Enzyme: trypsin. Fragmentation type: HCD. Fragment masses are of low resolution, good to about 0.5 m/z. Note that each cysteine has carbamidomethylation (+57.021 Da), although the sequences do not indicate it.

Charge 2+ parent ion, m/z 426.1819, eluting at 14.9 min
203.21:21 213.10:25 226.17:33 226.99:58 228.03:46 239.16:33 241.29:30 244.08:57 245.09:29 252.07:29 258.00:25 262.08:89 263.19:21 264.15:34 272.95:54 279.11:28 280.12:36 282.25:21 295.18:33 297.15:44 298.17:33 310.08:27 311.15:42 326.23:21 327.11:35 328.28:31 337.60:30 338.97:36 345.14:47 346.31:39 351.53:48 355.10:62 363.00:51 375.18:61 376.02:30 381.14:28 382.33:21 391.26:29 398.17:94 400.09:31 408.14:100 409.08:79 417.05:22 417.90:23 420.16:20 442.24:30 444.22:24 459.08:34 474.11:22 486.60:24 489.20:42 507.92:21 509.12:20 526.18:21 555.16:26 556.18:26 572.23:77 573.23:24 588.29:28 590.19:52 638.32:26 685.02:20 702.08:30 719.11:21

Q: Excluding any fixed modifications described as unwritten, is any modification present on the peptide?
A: Yes, as follows: oxidation on M3.

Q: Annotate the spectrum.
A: 262.08: y2, 363.00: y3, 375.18: b3, 489.20: b4, 590.19: b5, 572.23: b5-H2O, 417.05: parent-H2O^2+

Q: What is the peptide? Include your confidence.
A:
* LNM[+15.9949]NTEN (99%)